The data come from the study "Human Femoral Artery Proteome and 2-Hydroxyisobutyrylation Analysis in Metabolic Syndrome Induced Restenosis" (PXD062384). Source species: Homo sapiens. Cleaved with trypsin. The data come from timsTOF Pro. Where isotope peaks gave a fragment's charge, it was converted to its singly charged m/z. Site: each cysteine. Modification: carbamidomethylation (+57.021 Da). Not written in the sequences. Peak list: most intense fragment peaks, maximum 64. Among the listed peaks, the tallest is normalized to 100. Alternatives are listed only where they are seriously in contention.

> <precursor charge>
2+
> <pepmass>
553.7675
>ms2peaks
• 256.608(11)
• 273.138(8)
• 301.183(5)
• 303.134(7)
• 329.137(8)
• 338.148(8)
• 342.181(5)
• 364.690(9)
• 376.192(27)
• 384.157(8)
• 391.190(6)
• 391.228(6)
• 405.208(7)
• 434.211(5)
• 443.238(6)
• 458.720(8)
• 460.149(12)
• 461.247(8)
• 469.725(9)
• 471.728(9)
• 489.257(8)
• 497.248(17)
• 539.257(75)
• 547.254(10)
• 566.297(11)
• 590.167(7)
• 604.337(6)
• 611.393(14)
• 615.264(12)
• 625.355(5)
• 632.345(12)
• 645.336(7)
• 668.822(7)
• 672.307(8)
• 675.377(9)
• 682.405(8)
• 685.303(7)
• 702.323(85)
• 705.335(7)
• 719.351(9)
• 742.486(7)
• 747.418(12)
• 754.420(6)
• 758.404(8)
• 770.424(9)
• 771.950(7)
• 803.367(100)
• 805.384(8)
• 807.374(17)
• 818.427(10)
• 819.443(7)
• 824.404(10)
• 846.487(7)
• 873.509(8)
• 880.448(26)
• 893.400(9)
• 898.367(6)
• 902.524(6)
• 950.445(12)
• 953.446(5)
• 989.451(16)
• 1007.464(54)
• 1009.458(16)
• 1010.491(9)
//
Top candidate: VGFTYYSNR - almost certain, 99%
Modified residues: none | Calculated mass: 1105.5193 Da | Precursor mass error: +1.1 ppm | Cleavages seen: 6 of 8 | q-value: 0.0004 | Source protein: Rho-associated protein kinase 1 (ROCK1, Q13464) | Protein positions: 395-403 | Species: Homo sapiens | Specificity: one end was not made by the enzyme
Ions assigned: 376.192: y3 | 405.208: b4 | 539.257: y4 | 685.303: y5-NH3 | 702.323: y5 | 803.367: y6 | 950.445: y7 | 989.451: y8-H2O | 1007.464: y8